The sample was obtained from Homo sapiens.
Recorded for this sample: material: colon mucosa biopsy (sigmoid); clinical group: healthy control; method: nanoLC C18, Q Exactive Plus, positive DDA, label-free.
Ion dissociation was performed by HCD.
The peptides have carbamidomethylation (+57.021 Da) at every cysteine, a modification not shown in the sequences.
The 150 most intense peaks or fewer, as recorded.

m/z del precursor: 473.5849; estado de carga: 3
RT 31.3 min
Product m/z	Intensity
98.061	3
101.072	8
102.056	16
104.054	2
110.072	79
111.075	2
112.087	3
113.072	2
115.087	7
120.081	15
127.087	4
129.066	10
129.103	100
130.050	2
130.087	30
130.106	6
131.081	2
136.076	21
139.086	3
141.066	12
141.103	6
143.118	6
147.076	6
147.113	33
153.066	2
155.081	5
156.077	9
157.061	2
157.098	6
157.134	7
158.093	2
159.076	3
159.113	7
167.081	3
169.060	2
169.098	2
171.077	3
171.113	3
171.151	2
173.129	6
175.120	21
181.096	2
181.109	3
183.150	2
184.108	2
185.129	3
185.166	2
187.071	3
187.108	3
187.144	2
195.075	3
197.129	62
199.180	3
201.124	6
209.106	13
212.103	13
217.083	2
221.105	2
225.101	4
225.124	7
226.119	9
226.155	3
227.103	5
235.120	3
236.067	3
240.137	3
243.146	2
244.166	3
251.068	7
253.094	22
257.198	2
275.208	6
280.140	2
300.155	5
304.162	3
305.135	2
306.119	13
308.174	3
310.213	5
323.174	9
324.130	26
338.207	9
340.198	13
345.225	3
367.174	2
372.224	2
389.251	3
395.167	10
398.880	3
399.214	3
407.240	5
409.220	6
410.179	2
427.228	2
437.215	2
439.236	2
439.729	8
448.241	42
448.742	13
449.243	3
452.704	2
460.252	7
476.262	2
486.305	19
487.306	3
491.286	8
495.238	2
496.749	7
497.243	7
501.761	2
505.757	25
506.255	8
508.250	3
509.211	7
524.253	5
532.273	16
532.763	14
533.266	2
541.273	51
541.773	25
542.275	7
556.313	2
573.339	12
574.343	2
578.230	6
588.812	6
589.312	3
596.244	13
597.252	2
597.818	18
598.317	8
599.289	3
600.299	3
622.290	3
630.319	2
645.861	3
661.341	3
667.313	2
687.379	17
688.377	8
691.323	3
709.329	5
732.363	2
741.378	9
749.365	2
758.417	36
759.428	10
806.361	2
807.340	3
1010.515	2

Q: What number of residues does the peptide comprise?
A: The peptide is 13 residues long.

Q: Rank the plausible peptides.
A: [Gln->pyro-Glu]-QLLADHANSPNKK
Match probability: 99%

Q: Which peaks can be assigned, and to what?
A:
Q immonium 101.072
H immonium 110.072
H immonium+i 111.075
y1-H2O 129.103
y1-NH3 130.087
y1-H2O+i 130.106
y1 147.113
LA-CO internal 157.134
AD-CO internal 159.076
HA-CO internal 181.109
PN-CO internal 184.108
LA internal 185.129
AD internal 187.071
a2 197.129
HA internal 209.106
PN internal 212.103
b2 225.124
NK internal 243.146
DH internal 253.094
y2-H2O 257.198
y2 275.208
LAD internal 300.155
a3 310.213
ADH internal 324.130
b3 338.207
PNK internal 340.198
y3-NH3 372.224
y3 389.251
ADHA internal 395.167
y11³⁺ 398.880
y11³⁺+i 399.214
HANS internal 410.179
SPNK internal 427.228
LADH internal 437.215
y8-H2O²⁺ 439.236
y8-NH3²⁺ 439.729
y8²⁺ 448.241
y8²⁺+i 448.742
y8²⁺+2i 449.243
y4 486.305
y4+i 487.306
y9-H2O²⁺ 496.749
y9-NH3²⁺ 497.243
y9²⁺ 505.757
y9²⁺+i 506.255
y10-H2O²⁺ 532.273
y10-NH3²⁺ 532.763
y10-NH3²⁺+i 533.266
y10²⁺ 541.273
y10²⁺+i 541.773
y10²⁺+2i 542.275
y5-NH3 556.313
y5 573.339
y5+i 574.343
y11-H2O²⁺ 588.812
y11-H2O²⁺+i 589.312
y11²⁺ 597.818
y11²⁺+i 598.317
y6 687.379
y6+i 688.377
b7 732.363
y7 758.417
y9 1010.515